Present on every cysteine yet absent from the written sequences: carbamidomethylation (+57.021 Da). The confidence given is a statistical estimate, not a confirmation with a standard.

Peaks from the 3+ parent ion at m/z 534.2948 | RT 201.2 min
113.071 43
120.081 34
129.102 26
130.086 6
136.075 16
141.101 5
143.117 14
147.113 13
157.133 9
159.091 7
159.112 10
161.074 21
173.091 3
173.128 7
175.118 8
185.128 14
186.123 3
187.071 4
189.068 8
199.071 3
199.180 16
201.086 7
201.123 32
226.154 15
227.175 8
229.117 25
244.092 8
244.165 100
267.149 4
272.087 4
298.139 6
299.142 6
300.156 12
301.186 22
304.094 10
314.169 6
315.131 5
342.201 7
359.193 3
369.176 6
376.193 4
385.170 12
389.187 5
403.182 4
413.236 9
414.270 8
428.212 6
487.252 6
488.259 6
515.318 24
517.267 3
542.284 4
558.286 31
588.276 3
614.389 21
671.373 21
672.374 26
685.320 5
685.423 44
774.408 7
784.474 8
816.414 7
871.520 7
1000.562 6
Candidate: GMDILAESVAVTLGPK
Reliability: 0.99
Modifications: none; Formula: C70H121N17O23S; Calculated monoisotopic mass: 1599.8542 Da; Explained intensity: 43%; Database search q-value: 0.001; Stretches of unproven order: G1-M2, I4-A6, S8-V9
Fragment assignments: 147.113 (y1), 244.165 (y2), 301.186 (y3), 414.270 (y4), 515.318 (y5), 614.389 (y6), 685.423 (y7), 871.520 (y9), 1000.562 (y10), 189.068 (b2), 304.094 (b3), 129.102 (y1-H2O), 130.086 (y1-NH3), 226.154 (y2-H2O), 161.074 (a2), 314.169 (int LAE), 342.201 (int DIL), 413.236 (int DILA)

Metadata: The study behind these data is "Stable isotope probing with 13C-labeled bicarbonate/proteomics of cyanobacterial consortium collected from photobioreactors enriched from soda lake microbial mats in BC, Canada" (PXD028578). Stable isotope probing with 13C-bicarbonate combined with metaproteomics was used to follow carbon transfer from the cyanobacterium Candidatus Phormidium alkaliphilum to heterotrophic members of an alkaliphilic soda-lake consortium. Cultures from a stirred photobioreactor received 2% 13C bicarbonate under a 16:8 h light:dark cycle. Samples were taken initially and at the end of each day and night over two days. Experimental condition: organism: cyanobacterial consortium (Candidatus Phormidium alkaliphilum with heterotrophic bacteria); material: cell pellet; treatment: 13C-bicarbonate (2% 13C); setting: stirred photobioreactor, 16:8 h light:dark. Protein digestion was performed with trypsin. The instrument was Q Exactive, and the fragmentation method was HCD.